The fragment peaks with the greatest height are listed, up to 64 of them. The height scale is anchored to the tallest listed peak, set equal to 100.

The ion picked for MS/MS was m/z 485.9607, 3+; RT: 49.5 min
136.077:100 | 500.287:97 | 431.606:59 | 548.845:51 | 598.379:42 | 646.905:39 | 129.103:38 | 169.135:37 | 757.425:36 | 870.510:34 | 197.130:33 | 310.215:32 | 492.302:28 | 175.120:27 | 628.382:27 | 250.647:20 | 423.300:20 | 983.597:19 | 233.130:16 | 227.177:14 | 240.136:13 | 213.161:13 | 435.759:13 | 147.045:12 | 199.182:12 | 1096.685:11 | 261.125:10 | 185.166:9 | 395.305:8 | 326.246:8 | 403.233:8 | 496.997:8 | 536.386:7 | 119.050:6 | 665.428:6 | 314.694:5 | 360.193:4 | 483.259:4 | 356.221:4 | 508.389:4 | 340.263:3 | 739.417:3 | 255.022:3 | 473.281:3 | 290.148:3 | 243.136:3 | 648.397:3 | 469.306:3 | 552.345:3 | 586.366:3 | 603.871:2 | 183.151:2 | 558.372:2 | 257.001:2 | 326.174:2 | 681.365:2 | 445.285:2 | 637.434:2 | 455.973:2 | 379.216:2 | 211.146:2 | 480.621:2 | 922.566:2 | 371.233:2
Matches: {"YPVLLLEKPLDR": "high"}
Molecular formula: C69H114N16O18; Error: +7.3 ppm; Share of listed intensity explained: 89%; Protein: Protocadherin gamma-B1 (PCDHGB1, Q9Y5G3); Protein positions: 188-199; Organism: Homo sapiens; Precursor neutral mass: 1454.860 Da; Residues whose order the peaks leave open: none
Peak assignments:
immonium Y 136.077
int PV-28 169.135
y1 175.120
int PL-28 183.151
int VL-28 185.166
int PV 197.130
int LL-28 199.182
int PL 211.146
int VL 213.161
int LL 227.177
a2 233.130
int LE 243.136
y4(2+) 250.647
b2 261.125
y2 290.148
int PVL 310.215
y5(2+) 314.694
int PLD 326.174
int VLL 326.246
int LLL 340.263
int LLE 356.221
b3 360.193
int LEK 371.233
y6(2+) 379.216
y3 403.233
int PVLL 423.300
y11(3+) 431.606
y7(2+) 435.759
a4 445.285
int LLLE 469.306
b4 473.281
y4-17 483.259
y8(2+) 492.302
y4 500.287
int PVLLL 536.386
y9(2+) 548.845
a5 558.372
b5 586.366
y10(2+) 598.379
y5 628.382
y11(2+) 646.905
int PVLLLE 665.428
y6-18 739.417
y6 757.425
y7 870.510
y8 983.597
y9 1096.685

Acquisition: The material is from Homo sapiens. Cleaved with trypsin. Dissociation method: HCD.